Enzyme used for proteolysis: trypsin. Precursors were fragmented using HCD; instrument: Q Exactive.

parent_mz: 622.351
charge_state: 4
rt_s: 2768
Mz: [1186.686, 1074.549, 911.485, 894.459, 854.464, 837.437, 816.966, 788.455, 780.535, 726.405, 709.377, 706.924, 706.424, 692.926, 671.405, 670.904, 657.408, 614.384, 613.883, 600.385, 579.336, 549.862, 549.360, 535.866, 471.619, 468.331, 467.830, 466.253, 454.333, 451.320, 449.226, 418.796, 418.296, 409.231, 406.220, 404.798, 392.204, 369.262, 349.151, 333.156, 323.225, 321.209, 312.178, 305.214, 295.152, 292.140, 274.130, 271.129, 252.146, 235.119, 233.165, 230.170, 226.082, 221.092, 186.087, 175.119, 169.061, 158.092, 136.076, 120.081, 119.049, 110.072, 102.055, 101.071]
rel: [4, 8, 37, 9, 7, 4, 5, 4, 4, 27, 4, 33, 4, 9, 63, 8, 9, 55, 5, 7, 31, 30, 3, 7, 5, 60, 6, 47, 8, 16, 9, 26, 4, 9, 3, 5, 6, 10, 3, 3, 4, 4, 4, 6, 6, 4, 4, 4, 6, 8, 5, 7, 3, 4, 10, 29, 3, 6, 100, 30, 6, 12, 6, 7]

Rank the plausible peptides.
1) [TMTpro]-K[TMTpro]VVYENAYGQFIGPHR, 0.99

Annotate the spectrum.
136.08 [imm(Y)], 671.41 [b6 2+], 468.33 [b3 2+], 614.38 [b5 2+], 466.25 [y4], 911.49 [y8], 706.92 [b7 2+], 579.34 [y5], 120.08 [imm(F)], 549.86 [b4 2+], 175.12 [y1], 726.41 [y6], 418.80 [b2 2+], 110.07 [imm(H)], 186.09 [int. NA], 369.26 [b1 2+], 449.23 [y4-NH3], 894.46 [y8-NH3], 409.23 [y3], 1074.55 [y9], 235.12 [int. PH], 854.46 [y7], 101.07 [imm(Q)], 295.15 [y2-NH3], 392.20 [y3-NH3], 102.06 [imm(E)], 158.09 [y1-NH3], 305.21 [intact tag], 816.97 [b9 2+], 312.18 [y2], 837.44 [y7-NH3], 292.14 [int. GPH], 221.09 [int. YG], 788.46 [b8 2+], 709.38 [y6-NH3], 333.16 [int. GQF], 349.15 [int. NAY]

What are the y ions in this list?
y1, y2, y3, y4, y5, y6, y7, y8 and y9.